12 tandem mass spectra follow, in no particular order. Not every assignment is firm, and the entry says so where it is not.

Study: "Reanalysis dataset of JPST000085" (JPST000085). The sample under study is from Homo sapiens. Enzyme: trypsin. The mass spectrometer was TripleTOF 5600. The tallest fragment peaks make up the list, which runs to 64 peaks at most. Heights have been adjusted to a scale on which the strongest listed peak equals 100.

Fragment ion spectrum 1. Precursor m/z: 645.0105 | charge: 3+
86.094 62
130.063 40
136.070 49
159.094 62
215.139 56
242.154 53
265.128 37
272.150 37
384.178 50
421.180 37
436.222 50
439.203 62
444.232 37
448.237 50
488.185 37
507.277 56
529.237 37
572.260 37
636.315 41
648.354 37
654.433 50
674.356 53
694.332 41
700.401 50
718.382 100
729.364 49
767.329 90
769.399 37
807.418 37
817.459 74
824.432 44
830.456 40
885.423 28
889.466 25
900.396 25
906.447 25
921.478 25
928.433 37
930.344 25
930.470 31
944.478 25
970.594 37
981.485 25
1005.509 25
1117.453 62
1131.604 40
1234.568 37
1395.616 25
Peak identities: none made
Likeliest peptide: none found
Precursor neutral mass: 1932.010 Da

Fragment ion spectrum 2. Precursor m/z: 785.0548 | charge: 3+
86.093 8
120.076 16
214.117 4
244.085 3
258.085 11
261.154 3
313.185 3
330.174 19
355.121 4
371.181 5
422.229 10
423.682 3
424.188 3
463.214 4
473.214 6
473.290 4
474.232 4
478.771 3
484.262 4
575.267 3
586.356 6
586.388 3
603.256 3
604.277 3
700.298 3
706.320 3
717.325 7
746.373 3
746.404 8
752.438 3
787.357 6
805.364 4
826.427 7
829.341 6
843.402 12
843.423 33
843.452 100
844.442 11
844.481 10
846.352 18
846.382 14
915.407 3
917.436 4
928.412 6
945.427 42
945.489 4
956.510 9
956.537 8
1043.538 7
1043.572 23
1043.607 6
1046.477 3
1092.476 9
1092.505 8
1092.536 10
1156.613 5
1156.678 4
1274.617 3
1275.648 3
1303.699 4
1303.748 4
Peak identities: none made
Likeliest peptide: unidentified
Precursor neutral mass: 2352.143 Da

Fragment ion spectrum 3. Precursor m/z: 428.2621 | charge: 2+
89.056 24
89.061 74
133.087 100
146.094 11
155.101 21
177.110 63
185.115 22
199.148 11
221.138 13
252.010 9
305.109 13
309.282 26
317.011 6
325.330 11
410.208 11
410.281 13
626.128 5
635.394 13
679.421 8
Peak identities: none made
Likeliest peptide: not identified
Precursor neutral mass: 854.510 Da

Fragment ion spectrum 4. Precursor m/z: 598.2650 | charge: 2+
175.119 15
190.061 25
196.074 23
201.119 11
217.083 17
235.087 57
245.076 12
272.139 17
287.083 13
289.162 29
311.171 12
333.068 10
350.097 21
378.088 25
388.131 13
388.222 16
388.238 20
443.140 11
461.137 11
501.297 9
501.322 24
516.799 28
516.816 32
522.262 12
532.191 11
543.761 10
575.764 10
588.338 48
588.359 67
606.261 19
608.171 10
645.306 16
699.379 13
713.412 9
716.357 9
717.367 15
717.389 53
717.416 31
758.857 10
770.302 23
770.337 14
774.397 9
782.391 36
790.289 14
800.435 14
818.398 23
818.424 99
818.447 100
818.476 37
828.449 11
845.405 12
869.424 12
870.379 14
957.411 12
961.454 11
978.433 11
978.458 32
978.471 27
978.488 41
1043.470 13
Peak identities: none made
Likeliest peptide: no peptide assigned
Precursor neutral mass: 1194.515 Da

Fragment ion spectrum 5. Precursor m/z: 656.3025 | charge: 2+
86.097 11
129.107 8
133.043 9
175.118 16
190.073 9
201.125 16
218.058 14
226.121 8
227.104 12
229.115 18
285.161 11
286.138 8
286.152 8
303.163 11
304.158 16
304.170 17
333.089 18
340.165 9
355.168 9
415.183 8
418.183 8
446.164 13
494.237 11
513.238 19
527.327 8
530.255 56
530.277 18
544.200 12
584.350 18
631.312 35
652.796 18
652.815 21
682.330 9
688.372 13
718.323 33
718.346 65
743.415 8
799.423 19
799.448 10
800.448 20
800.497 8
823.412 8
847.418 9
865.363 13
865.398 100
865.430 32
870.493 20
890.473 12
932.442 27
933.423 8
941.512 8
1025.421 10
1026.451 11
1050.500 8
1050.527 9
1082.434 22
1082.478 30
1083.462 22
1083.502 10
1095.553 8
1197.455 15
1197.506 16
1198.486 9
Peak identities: none made
Likeliest peptide: unknown
Precursor neutral mass: 1310.590 Da

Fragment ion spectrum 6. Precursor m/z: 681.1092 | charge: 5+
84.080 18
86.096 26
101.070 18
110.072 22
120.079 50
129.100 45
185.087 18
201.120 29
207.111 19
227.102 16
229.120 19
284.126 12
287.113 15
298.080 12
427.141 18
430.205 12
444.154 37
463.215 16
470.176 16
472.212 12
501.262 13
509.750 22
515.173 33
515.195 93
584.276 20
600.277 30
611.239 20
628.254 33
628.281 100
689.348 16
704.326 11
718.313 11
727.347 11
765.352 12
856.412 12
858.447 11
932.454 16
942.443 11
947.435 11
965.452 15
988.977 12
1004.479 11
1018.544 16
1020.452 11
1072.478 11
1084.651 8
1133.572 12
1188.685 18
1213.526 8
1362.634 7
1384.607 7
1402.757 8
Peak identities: none made
Likeliest peptide: no peptide assigned
Precursor neutral mass: 3400.510 Da

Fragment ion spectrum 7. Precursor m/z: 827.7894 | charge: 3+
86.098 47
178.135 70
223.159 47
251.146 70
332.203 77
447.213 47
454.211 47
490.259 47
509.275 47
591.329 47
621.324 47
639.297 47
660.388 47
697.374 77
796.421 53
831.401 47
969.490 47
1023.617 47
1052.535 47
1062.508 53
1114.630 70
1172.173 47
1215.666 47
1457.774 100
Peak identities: none made
Likeliest peptide: unknown
Precursor neutral mass: 2480.346 Da

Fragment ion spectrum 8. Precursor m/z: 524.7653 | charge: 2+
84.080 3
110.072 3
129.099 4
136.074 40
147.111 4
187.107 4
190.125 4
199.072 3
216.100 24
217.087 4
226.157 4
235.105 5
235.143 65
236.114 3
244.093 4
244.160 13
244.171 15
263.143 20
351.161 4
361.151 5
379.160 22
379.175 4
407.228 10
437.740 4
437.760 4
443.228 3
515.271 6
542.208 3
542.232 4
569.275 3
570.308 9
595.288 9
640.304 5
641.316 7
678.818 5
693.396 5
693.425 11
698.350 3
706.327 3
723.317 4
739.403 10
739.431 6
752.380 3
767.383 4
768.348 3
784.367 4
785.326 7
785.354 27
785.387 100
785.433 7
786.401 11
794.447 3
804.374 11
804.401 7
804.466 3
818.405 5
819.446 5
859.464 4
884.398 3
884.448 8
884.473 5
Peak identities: none made
Likeliest peptide: no confident match
Precursor neutral mass: 1047.516 Da

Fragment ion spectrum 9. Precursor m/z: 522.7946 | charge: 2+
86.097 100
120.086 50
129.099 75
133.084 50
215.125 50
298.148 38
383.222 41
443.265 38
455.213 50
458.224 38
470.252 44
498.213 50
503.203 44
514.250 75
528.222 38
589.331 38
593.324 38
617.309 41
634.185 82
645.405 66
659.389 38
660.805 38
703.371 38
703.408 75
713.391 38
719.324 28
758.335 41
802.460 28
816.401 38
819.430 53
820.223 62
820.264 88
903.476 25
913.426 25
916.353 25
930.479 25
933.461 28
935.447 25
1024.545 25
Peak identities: none made
Likeliest peptide: no reliable match
Precursor neutral mass: 1043.575 Da

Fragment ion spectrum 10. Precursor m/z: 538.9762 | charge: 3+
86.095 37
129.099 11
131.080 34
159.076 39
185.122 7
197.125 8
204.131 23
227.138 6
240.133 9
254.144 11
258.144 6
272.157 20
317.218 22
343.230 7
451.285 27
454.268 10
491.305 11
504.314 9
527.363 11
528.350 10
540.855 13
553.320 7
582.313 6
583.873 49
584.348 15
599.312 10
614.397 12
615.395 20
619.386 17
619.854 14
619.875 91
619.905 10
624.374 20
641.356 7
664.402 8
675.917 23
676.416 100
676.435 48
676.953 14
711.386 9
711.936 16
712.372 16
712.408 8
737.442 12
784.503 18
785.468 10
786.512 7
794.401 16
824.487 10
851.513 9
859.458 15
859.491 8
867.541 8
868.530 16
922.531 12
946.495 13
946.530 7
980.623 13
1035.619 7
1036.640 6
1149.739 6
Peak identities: none made
Likeliest peptide: none found
Precursor neutral mass: 1613.907 Da

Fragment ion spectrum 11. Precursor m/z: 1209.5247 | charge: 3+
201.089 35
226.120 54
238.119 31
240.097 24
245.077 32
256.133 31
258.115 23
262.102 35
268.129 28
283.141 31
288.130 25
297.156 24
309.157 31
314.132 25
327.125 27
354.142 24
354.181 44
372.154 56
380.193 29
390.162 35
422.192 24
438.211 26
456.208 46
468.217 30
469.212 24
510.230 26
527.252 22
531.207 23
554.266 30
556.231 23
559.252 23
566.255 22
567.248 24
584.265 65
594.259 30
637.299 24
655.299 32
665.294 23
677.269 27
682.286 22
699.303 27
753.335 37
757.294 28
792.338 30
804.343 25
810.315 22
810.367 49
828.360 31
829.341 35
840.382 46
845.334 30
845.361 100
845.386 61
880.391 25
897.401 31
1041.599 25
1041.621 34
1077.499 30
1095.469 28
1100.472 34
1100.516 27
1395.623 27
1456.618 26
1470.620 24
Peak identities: none made
Likeliest peptide: no reliable match
Precursor neutral mass: 3625.552 Da

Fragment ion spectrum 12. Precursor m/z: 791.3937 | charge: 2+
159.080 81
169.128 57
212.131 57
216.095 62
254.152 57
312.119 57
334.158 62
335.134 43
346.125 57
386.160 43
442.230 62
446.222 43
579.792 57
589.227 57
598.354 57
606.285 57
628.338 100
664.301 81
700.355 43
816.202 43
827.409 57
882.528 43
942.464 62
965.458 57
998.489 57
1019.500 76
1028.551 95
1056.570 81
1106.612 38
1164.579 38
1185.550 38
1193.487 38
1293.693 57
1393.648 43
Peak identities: none made
Likeliest peptide: no peptide assigned
Precursor neutral mass: 1580.773 Da